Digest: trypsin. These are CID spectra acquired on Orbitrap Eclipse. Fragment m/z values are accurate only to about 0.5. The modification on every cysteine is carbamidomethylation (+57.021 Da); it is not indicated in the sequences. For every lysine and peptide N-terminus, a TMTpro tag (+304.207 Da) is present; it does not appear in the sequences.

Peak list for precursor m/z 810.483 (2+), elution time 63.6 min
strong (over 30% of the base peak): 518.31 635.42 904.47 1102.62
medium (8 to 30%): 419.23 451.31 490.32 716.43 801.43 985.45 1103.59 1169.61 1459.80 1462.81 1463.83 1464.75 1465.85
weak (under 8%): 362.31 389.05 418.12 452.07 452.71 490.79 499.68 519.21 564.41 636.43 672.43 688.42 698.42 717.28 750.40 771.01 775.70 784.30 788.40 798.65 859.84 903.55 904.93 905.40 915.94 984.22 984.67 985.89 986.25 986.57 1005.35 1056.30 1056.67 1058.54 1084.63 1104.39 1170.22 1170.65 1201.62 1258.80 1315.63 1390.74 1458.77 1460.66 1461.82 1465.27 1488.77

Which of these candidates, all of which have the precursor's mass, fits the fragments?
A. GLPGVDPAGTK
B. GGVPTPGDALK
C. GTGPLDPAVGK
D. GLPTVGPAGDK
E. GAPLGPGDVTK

B, which is GGVPTPGDALK. For the b and y ions, the match counts are 5 for A, 17 for B, 5 for C, 4 for D and 4 for E.

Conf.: secure, 99%
Fragment ions:
y1: 451.31
y2: 564.41
y3: 635.42
y6: 904.47
y6(2+): 452.71
y8: 1102.62
y9: 1201.62
y10: 1258.80
b1: 362.31
b2: 419.23
b3: 518.31
b5: 716.43
b8: 985.45
b9: 1056.67
b10: 1169.61
y8-H2O: 1084.63
b5-H2O: 698.42
a3: 490.32
parent-H2O(2+): 801.43
b3 M+1: 519.21
y3 M+1: 636.43
b5 M+1: 717.28
y8 M+1: 1103.59